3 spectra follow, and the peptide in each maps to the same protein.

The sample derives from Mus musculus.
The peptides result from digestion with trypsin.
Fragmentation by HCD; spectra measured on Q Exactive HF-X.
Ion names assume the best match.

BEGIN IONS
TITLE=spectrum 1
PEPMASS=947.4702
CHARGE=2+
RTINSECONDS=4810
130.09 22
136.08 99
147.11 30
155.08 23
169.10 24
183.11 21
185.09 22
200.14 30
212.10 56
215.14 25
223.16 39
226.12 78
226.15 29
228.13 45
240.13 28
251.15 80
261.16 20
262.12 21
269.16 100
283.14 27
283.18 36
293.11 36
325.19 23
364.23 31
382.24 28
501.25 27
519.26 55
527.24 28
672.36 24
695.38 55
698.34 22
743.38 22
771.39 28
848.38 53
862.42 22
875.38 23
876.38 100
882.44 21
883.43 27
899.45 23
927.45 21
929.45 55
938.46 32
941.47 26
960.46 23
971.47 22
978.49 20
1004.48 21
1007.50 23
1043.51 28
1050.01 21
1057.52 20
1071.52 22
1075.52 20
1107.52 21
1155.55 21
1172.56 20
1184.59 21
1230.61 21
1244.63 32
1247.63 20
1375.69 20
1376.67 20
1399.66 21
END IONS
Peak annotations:
269.16  y2 +HL
382.24  y3 +L
1247.63  y10
1375.69  y11 +Q
262.12  b2 +FN
519.26  b4 +KE
960.46  b8
1107.52  b9 +F
251.15  y2-18
364.23  y3-18
1230.61  y10-17
501.25  b4-18
938.46  precursor-18(2+)
136.08  immonium Y
Peptide candidates:
  FNKEQQNAFYEILHL, probable, 90%

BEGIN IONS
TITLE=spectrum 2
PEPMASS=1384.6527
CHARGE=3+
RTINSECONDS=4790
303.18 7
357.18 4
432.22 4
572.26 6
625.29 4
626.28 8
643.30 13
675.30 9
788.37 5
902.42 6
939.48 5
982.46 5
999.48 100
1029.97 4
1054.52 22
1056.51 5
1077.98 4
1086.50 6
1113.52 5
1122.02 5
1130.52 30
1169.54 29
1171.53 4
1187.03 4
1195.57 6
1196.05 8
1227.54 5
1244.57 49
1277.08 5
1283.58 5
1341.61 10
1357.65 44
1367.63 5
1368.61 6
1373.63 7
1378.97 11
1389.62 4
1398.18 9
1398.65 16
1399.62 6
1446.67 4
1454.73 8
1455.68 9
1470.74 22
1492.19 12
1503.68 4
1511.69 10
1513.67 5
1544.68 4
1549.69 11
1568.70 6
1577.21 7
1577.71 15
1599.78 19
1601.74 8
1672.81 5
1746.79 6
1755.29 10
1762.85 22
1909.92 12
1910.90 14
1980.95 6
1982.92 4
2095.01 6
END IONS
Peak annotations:
303.18  y2 +QR
432.22  y3 +E
675.30  y5 +NE
788.37  y6 +L
902.42  y7 +N
999.48  y8 +P
1130.52  y9 +M
1244.57  y10 +N
1357.65  y11 +L
1470.74  y12 +I
1599.78  y13 +E
1762.85  y14 +Y
1909.92  y15 +F
1980.95  y16 +A
2095.01  y17 +N
1492.19  y24(2+)
1549.69  y25(2+) +N(+0.98)
1755.29  y29(2+)
357.18  b3 +LNE
572.26  b5 +SQ
643.30  b6 +A
939.48  b9 +PKA
1054.52  b10 +D
1169.54  b11 +N(+0.98)
1283.58  b12 +N
1544.68  b14 +FN
1672.81  b15 +K
1086.50  b19(2+)
1122.02  b20(2+) +A
1195.57  b21(2+) +F
1277.08  b22(2+) +Y
1341.61  b23(2+) +E
1511.69  b26(2+) +ILN
1577.21  b27(2+) +M
982.46  y8-17
1113.52  y9-17
1227.54  y10-17
1746.79  y29-17(2+)
625.29  b6-18
626.28  b6-17
1077.98  b19-17(2+)
1187.03  b21-17(2+)
1389.62  b24-17(2+)
1568.70  b27-17(2+)
1378.97  precursor-17(3+)
1577.71  b27(2+) M+1
Peptide candidates:
  LNESQAPKADN(+0.98)NFNKEQQNAFYEILNMPNLNEEQR, probable, 95%

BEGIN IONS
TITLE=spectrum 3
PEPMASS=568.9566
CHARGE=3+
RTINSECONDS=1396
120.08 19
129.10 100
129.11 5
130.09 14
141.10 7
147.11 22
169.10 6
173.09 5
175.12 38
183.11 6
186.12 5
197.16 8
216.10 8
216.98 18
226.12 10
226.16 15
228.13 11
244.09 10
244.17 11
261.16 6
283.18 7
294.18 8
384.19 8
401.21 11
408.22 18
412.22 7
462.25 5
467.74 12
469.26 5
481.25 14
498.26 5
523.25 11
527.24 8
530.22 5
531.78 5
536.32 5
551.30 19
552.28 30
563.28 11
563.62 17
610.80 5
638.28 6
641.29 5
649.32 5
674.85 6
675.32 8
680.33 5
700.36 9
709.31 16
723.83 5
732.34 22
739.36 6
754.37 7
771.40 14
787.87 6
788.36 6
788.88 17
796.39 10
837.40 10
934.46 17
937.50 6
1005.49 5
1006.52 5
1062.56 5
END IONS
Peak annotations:
147.11  y1 +K
261.16  y2 +N
408.22  y3 +F
536.32  y4 +K
837.40  y7 +ADN(+0.98)
1062.56  y9 +PK
531.78  y9(2+)
674.85  y12(2+) +SQA
739.36  y13(2+) +E
796.39  y14(2+) +N
228.13  b2 +LN
649.32  b12(2+)
129.10  y1-18
130.09  y1-17
787.87  y14-17(2+)
563.28  precursor-17(3+)
384.19  int(SQAP)
412.22  int(PKAD)
527.24  int(PKADN(+0.98))
120.08  immonium F
563.62  precursor-17(3+) M+1
Peptide candidates:
  LNESQAPKADN(+0.98)KFNK, probable, 85%
  LNESQAKPADN(+0.98)KFNK, outside chance, 10%

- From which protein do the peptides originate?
  Immunoglobulin G-binding protein A (spa, P38507, Staphylococcus aureus).

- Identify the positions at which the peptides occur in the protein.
  LNESQAPKADNNFNKEQQNAFYEILNMPNLNEEQR (146-180), LNESQAPKADNKFNK (204-218), FNKEQQNAFYEILHL (216-230).

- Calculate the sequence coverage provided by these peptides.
  That is 62 of 508 residues, so 12%.